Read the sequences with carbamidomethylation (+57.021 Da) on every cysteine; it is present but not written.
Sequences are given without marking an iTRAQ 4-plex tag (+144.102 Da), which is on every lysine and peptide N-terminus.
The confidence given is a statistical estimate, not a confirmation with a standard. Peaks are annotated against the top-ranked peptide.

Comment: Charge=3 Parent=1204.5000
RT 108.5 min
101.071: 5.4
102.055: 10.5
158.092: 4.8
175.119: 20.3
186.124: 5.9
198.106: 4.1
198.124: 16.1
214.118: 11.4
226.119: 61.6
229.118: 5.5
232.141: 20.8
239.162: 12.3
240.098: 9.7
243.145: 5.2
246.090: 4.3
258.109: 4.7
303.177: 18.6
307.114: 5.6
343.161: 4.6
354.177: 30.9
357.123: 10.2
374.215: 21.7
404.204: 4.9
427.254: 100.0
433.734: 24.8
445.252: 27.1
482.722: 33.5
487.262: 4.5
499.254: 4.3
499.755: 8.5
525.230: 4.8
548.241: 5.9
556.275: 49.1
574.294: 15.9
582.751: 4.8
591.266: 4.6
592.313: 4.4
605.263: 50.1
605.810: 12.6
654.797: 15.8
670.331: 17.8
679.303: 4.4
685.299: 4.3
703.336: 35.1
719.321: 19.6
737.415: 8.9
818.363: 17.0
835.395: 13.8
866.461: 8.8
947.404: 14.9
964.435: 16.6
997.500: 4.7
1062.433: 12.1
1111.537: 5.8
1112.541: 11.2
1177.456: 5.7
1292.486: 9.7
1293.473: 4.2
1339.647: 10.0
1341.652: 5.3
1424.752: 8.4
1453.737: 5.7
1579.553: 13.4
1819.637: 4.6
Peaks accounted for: imm Q = 101.071; imm E = 102.055; y1-NH3+ = 158.092; y1+ = 175.119; internal NV-CO = 186.124; internal PQ-CO = 198.124; internal NV = 214.118; internal PQ = 226.119; internal VE = 229.118; y2+ = 232.141; internal QE-H2O = 240.098; internal MN = 246.090; internal QE = 258.109; y3+ = 303.177; internal NVE = 343.161; internal PQQ = 354.177; y4+ = 374.215; b3-H3PO4+ = 427.254; b8-H3PO4++ = 433.734; y5+ = 445.252; b8++ = 482.722; b9-H3PO4++ = 499.254; b3+ = 525.230; b9++ = 548.241; y6+ = 574.294; b10++ = 605.263; b11-H3PO4++ = 605.810; b11++ = 654.797; b12-H3PO4++ = 670.331; b5+ = 679.303; y7+ = 703.336; b12++ = 719.321; b7-H3PO4+ = 737.415; y8+ = 818.363; b7+ = 835.395; b8-H3PO4+ = 866.461; y9+ = 947.404; b8+ = 964.435; b9-H3PO4+ = 997.500; y10+ = 1062.433; b10-H3PO4+ = 1111.537; y11+ = 1177.456; y12+ = 1292.486; b12-H3PO4+ = 1339.647; y15+ = 1579.553; y17-NH3+ = 1819.637
Suggested sequence: RGS[+79.9663]PGGVEMNVELPQQEGDDDDDEDEEAAAGR
Match confidence: confident
Calculated mass: 3610.4761 Da
Mass error: +0.6 ppm
Intensity explained: 83%
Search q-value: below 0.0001
Protein match: BLOC-1-related complex subunit 6 (Borcs6, Q9D6W8)
Location: 128-159
Order not shown by the fragments: R1-S3, P4-G5, G6-V7, L13-E17, G18-D20

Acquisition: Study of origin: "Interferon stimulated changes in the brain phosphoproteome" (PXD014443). The analysed material came from Mus musculus. Conditions of this sample: material: primary astrocytes; extract: singly phosphorylated peptides; fraction: 2. Proteolytic enzyme: trypsin. For these measurements the instrument was Q Exactive.